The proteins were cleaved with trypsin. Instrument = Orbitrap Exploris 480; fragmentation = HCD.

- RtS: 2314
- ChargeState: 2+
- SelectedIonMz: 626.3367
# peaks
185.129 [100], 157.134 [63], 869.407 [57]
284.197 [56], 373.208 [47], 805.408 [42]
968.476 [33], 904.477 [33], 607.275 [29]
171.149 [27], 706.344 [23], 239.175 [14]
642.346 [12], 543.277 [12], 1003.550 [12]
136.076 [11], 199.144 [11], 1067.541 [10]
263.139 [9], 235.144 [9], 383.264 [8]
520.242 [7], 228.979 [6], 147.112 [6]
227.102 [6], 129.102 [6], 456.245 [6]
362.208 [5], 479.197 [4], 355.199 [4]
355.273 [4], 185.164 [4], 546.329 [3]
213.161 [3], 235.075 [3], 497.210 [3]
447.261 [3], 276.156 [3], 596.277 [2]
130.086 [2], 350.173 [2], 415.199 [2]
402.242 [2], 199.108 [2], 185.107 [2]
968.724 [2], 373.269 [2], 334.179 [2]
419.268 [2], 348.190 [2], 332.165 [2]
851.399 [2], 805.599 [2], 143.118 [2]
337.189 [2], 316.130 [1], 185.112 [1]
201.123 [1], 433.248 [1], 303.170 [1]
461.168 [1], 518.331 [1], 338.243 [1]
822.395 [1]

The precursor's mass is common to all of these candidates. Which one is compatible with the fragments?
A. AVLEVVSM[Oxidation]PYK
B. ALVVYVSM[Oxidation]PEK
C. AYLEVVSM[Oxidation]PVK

(B)

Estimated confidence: confident
Assigned peaks: y1 = 147.112; y2 = 276.156; y3 = 373.208; y4 = 520.242; y5 = 607.275; y6 = 706.344; y7 = 869.407; y8 = 968.476; y9 = 1067.541; b2 = 185.129; b3 = 284.197; b4 = 383.264; b5 = 546.329; y1-18 = 129.102; y1-17 = 130.086; y3-18 = 355.199; y4-64 = 456.245; y5-64 = 543.277; y6-64 = 642.346; y7-64 = 805.408; y7-18 = 851.399; y8-64 = 904.477; y9-64 = 1003.550; a2 = 157.134; a4 = 355.273; a5 = 518.331; int(VV-28) = 171.149; int(LV-28) = 185.164; int(PE-28) = 199.108; int(VV) = 199.144; int(LV) = 213.161; int(PE) = 227.102; int(SM[Oxidation]) = 235.075; int(VY-28) = 235.144; int(VY) = 263.139; int(YVS) = 350.173; int(VVY) = 362.208; int(SM[Oxidation]PE) = 461.168; int(YVSM[Oxidation]) = 497.210; immonium Y = 136.076